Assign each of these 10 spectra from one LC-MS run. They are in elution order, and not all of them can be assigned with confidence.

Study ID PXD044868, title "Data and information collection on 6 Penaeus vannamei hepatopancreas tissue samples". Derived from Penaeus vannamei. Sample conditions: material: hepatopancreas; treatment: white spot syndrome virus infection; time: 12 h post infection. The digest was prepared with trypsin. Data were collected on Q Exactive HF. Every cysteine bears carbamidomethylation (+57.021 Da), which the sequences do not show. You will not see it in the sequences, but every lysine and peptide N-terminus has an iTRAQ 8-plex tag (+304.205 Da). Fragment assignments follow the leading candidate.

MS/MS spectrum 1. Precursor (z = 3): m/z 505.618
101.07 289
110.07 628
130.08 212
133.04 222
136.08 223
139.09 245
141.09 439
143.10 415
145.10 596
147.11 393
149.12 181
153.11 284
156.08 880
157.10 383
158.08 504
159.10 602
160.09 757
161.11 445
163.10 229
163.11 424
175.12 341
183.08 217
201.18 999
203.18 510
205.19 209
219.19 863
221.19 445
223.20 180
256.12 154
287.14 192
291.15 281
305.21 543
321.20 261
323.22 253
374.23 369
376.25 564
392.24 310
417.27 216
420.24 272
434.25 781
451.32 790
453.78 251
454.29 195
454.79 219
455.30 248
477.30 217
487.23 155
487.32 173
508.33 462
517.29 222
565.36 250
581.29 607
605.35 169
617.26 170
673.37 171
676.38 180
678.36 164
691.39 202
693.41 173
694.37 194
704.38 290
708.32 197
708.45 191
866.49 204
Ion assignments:
451.32  y1
434.25  b1
581.29  b2
305.21  tag ion
101.07  imm(Q)
565.36  y2
517.29  b2-CH4SO
694.37  b3
676.38  y3-NH3
693.41  y3
ID: EM[+15.9949]LQQNK
Confidence: probable, 90%

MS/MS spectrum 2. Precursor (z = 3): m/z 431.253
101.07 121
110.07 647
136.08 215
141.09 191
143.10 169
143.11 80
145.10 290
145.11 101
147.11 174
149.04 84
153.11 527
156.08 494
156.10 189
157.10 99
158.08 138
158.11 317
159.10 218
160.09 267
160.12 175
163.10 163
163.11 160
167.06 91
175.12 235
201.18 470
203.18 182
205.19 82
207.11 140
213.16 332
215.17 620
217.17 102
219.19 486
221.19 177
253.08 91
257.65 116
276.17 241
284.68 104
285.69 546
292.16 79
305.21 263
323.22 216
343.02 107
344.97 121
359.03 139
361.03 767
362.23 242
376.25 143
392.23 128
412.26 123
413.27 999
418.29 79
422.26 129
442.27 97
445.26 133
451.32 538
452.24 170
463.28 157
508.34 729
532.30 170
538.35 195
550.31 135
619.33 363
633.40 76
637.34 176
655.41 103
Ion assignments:
508.34  y2
451.32  y1
619.33  b4-H2O
305.21  tag ion
362.23  b1
637.34  b4
532.30  b3-H2O
463.28  b2
550.31  b3
445.26  b2-H2O
655.41  y3
ID: GTSSFGK
Confidence: confident, 99%

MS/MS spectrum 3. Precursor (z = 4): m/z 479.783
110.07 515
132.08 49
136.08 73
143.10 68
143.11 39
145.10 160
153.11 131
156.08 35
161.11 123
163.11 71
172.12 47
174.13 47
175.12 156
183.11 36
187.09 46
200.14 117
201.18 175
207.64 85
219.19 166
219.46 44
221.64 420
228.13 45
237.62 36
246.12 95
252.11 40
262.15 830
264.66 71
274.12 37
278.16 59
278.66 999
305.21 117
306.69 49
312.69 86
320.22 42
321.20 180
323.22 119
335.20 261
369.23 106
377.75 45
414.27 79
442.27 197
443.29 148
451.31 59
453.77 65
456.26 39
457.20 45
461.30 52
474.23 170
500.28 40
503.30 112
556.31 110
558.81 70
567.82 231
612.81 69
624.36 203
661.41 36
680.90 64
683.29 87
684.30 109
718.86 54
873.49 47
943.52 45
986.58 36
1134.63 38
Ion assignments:
278.66  b2++
262.15  y2
110.07  imm(H)
221.64  b1++
335.20  b3++
567.82  y7++
624.36  y8++
442.27  b1
474.23  y4
175.12  y1
200.14  int. NL-CO
305.21  tag ion
503.30  y6++
556.31  b2
414.27  a1
558.81  y7-H2O++
453.77  y5++
680.90  y9++
228.13  int. NL
457.20  y4-NH3
456.26  b5++
1134.63  y7
237.62  y4++
661.41  int. EVK
ID: HNLIEVKPDSR
Confidence: confident, 99%

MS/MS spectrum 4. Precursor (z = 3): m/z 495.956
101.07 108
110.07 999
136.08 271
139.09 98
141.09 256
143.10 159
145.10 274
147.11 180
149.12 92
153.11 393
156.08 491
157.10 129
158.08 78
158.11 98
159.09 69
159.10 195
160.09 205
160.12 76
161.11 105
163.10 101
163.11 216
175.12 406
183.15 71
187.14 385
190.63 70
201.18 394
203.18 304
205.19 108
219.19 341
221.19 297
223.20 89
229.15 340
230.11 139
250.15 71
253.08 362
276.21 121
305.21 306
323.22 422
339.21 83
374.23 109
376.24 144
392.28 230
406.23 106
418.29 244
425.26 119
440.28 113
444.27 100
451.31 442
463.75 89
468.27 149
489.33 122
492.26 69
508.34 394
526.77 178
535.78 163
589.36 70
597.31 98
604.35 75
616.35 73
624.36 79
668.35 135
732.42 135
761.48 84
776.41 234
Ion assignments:
451.31  y1
508.34  y2
418.29  b1
732.42  b4
489.33  b2
101.07  imm(Q)
ID: LAQDM[+15.9949]VGK
Confidence: probable, 90%

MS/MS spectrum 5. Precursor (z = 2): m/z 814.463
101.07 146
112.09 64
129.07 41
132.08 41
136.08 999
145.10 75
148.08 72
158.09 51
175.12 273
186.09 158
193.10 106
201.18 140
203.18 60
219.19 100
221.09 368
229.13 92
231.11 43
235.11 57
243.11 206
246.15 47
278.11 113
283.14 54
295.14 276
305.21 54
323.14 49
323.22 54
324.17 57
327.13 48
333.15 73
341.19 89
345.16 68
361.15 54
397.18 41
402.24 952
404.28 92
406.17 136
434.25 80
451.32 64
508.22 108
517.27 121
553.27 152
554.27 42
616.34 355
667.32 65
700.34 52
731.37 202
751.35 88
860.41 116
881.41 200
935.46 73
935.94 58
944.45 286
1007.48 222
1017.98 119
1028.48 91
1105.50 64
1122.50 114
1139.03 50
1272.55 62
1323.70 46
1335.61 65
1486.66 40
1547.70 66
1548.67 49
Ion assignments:
751.35  b4
434.25  b1
935.46  b6
451.32  y1
ID: EAMDLALEK
Confidence: likely, 65%
Alternatives: other (unlikely, 35%)

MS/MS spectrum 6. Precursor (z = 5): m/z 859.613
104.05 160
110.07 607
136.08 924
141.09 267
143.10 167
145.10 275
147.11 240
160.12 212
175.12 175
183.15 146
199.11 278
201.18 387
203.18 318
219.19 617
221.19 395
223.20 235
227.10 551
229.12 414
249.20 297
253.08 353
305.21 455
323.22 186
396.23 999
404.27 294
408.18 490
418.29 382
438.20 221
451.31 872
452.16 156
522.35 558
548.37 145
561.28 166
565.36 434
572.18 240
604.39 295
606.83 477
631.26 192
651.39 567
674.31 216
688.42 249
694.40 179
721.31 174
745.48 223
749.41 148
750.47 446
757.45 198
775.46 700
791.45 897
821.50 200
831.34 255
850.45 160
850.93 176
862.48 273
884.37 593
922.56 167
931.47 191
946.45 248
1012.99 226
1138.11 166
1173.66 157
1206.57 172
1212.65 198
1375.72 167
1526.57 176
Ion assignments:
396.23  y5++
136.08  imm(Y)
791.45  y5
451.31  y1
565.36  y3
604.39  b3
404.27  b1
1012.99  b15++
1212.65  b9-H2O
931.47  b14++
694.40  y4
1206.57  b19++
104.05  imm(M)
ID: VTVPIVSDDECRDAYGQSDIEDSM[+15.9949]ICAGVPEGGK
Confidence: probable, 90%

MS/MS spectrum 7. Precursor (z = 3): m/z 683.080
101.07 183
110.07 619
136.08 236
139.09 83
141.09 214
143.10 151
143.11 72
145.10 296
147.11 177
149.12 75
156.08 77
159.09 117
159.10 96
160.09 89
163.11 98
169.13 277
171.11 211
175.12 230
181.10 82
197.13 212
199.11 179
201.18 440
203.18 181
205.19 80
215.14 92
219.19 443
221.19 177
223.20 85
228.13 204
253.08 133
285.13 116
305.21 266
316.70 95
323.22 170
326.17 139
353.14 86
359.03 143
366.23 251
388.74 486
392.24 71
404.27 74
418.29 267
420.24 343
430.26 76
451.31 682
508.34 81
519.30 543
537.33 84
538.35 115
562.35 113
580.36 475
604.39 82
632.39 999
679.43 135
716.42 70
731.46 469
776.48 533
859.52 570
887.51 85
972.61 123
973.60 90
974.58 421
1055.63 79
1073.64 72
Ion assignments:
632.39  b3
451.31  y1
859.52  b5
519.30  b2
776.48  y4
388.74  y4++
580.36  y2
731.46  b4
974.58  y6
420.24  b1
169.13  int. PV-CO
197.13  int. PV
171.11  int. TP-CO
228.13  int. VQ
101.07  imm(Q)
199.11  int. TP
326.17  int. PVE
679.43  y3
972.61  b6
562.35  y2-H2O
215.14  int. LT
604.39  a3
181.10  int. TP-H2O
1055.63  b7-H2O
430.26  y5-H2O++
1073.64  b7
ID: DVIVQLTPTPVEK
Confidence: confident, 99%

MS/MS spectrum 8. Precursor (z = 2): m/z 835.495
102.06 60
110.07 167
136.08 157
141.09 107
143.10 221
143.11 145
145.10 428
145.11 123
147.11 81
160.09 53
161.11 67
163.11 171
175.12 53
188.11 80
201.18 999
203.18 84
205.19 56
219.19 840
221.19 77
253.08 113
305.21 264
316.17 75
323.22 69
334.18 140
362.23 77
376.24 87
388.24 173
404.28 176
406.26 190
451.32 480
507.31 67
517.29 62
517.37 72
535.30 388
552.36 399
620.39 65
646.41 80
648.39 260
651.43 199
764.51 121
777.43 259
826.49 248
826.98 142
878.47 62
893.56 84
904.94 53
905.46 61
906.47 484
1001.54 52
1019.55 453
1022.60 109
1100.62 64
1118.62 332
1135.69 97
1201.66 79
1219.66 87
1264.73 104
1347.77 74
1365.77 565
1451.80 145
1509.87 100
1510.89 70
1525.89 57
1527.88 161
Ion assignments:
906.47  b5
451.32  y1
1019.55  b6
552.36  y2
535.30  b2
1118.62  b7
305.21  tag ion
648.39  b3
777.43  b4
826.49  p-H2O++
651.43  y3
406.26  b1
826.98  p-NH3++
764.51  y4
1022.60  y6
1264.73  y8
1135.69  y7
1219.66  b8
893.56  y5
1201.66  b8-H2O
507.31  a2
620.39  a3
1100.62  b7-H2O
517.29  b2-H2O
878.47  a5
102.06  imm(E)
1001.54  b6-H2O
ID: TELEELVTK
Confidence: confident, 99%

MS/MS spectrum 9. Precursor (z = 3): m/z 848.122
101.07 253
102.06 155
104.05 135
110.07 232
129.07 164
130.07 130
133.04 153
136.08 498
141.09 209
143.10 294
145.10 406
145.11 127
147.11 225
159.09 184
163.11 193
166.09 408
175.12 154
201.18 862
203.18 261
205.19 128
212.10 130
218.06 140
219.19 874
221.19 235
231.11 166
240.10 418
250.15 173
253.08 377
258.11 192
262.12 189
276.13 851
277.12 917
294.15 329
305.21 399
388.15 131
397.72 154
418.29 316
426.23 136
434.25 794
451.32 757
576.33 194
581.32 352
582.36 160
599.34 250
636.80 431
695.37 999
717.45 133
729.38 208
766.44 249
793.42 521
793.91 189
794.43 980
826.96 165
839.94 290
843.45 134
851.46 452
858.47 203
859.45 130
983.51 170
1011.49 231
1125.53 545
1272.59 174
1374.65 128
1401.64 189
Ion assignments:
451.32  y1
793.42  b8++
101.07  imm(Q)
599.34  b5++
729.38  b7++
858.47  y4
582.36  y2
102.06  imm(E)
104.05  imm(M)
ID: KMEAEMEQVFEMK
Confidence: probable, 90%

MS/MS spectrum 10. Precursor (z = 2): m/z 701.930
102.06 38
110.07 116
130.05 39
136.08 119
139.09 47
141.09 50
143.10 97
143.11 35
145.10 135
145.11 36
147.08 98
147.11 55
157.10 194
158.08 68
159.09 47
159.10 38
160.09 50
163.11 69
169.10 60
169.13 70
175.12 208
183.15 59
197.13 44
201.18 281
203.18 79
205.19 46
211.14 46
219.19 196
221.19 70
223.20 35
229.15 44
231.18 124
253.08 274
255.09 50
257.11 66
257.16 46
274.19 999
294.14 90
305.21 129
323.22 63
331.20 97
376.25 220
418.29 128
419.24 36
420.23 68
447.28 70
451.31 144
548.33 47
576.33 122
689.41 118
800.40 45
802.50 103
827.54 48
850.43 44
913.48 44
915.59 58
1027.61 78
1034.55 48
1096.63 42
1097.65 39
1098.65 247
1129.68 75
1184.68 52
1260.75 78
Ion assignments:
274.19  y2
376.25  b1
175.12  y1
576.33  b3
689.41  b4
802.50  b5
1027.61  y9
1129.68  b8
447.28  b2
915.59  b6
827.54  y7
548.33  a3
257.16  y2-NH3
102.06  imm(E)
ID: AAELLLVDVR
Confidence: confident, 99%